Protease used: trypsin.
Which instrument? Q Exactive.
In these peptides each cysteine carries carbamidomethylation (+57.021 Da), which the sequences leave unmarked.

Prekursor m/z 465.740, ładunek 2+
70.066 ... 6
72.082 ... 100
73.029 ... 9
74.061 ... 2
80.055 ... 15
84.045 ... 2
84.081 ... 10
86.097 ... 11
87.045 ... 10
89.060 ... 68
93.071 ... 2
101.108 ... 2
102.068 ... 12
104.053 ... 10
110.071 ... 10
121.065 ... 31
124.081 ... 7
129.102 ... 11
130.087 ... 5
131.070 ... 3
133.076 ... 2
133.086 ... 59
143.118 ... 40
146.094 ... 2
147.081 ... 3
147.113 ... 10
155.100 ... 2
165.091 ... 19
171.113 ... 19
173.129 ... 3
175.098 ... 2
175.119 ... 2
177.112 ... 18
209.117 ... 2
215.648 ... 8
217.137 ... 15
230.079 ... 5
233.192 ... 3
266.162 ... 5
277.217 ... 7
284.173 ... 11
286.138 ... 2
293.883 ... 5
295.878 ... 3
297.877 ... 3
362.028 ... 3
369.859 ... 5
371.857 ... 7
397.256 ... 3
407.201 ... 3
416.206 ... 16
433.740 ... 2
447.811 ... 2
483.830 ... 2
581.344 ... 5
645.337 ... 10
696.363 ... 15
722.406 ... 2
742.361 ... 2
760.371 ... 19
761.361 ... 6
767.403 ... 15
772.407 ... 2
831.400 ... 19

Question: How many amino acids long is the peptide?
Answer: Number of residues: 8.

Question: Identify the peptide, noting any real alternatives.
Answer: VADTM[Oxidation]LHK (confidence 0.99)

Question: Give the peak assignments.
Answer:
* 72.08 = imm V
* 143.12 = a(2)
* 760.37 = y(6)
* 171.11 = b(2)
* 831.40 = y(7)
* 416.21 = y(7)++
* 767.40 = y(7)-CH4SO
* 129.10 = y(1)-H2O
* 284.17 = y(2)
* 86.10 = imm L/I
* 110.07 = imm H
* 104.05 = imm M
* 645.34 = y(5)
* 84.08 = imm K-NH3
* 147.11 = y(1)
* 266.16 = y(2)-H2O
* 130.09 = y(1)-NH3
* 581.34 = y(5)-CH4SO
* 397.26 = y(3)
* 407.20 = y(7)-H2O++
* 433.74 = precursor-CH4SO++
* 286.14 = b(3)
* 74.06 = imm T
* 742.36 = y(6)-H2O
* 101.11 = imm K

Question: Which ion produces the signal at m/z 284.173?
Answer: The signal at m/z 284.173 corresponds to y(2), namely the last 2 residues (HK), charge 1+.

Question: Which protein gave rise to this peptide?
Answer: Z band alternatively spliced PDZ-motif protein 66, isoform E (Zasp66, Q8IQB4), residues 268 to 275; the same sequence is also encoded elsewhere (other genes: 1).

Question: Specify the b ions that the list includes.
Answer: b2 and b3.